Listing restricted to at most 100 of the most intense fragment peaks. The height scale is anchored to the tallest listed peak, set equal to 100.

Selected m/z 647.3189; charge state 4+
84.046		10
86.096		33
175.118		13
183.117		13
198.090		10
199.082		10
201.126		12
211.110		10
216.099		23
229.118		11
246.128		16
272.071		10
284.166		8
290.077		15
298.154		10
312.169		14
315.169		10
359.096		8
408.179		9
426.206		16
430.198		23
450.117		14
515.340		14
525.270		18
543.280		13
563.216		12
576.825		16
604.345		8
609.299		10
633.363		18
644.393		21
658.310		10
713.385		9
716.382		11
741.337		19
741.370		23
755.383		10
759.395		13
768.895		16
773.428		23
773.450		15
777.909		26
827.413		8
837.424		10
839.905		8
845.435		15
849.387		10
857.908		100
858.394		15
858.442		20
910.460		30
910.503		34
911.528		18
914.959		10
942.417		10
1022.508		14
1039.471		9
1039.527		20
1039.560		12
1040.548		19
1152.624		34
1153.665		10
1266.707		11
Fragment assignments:
84.046	immonium E-H2O
86.096	immonium L/I
175.118	y1+
201.126	a2+
211.110	b2-H2O+
229.118	b2+
315.169	internal VSQ
426.206	b4-H2O+
430.198	internal SQVD
450.117	internal C(+57.02)EC(+57.02)
515.340	y4+
525.270	b5-H2O+
543.280	b5+
633.363	y10++
658.310	b6+
741.337	b7-H2O+
768.895	y12-H2O++
773.428	y6+
849.387	y13-NH3++
857.908	y13++
910.460	y7+
1022.508	y8-NH3+
1039.527	y8+
1152.624	y9+
Hits:
1) EVSQVDTIC(+57.02)EC(+57.02)LLEHEEQVLR [90%]
Chemical formula: C107H176N30O40S2
Monoisotopic mass: 2585.2102 Da
Intensity explained: 48%
Bond coverage: 11 of 20
Protein match: Nuclear pore complex protein Nup133 (NUP133, Q8WUM0)
Location: 692-712
Species: Homo sapiens
Order not fixed by the main ion series: E1-V2, S3-V5, T7-I8, C9-C11, Q18-L20

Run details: Taxonomy: Homo sapiens. Protein cleavage by trypsin. The spectra were recorded on TripleTOF 5600.